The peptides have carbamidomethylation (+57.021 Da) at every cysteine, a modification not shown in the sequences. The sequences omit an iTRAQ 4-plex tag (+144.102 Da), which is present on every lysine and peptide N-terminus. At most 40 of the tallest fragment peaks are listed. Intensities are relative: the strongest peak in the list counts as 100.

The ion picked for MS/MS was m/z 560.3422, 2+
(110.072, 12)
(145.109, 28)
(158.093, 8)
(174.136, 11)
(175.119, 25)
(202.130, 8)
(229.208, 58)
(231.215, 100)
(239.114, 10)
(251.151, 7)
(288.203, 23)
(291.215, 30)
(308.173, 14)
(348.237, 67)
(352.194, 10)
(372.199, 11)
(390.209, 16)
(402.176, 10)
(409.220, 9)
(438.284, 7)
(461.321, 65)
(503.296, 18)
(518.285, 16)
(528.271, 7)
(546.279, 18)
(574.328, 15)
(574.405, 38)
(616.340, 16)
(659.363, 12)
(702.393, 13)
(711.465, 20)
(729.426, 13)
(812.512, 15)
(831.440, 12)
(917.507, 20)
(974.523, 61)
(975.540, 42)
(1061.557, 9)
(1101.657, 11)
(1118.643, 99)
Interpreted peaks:
y1: 291.215
y2: 348.237
y3: 461.321
y4: 574.405
y5: 711.465
y6: 812.512
b1: 308.173
b2: 409.220
b3: 546.279
b4: 659.363
b3-H2O: 528.271
a3: 518.285
Imm-H: 110.072
cleaved tag: 145.109
Top candidate: YTHLIGK (confidence 0.99)
Elemental formula: C47[13C]6H86N12[15N]2O12
Calculated mass: 1118.6692 Da
Precursor mass error: +0.6 ppm
Matched intensity: 36%
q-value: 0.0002
Neutral mass: 1118.670 Da
Order not fixed by the main ion series: none

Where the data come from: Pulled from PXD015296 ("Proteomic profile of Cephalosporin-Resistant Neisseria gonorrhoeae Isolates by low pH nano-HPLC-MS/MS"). This sample is of Neisseria gonorrhoeae origin. The study compares the whole-cell proteomes of three extended-spectrum cephalosporin-resistant Neisseria gonorrhoeae clinical isolates with the susceptible reference strain ATCC 49226 to explore resistance mechanisms. All four strains were labelled with iTRAQ 4plex, mixed, and fractionated by high-pH reversed-phase chromatography before low-pH nano-LC-MS/MS. Proteins were cut into peptides with trypsin. These spectra were measured on Q Exactive.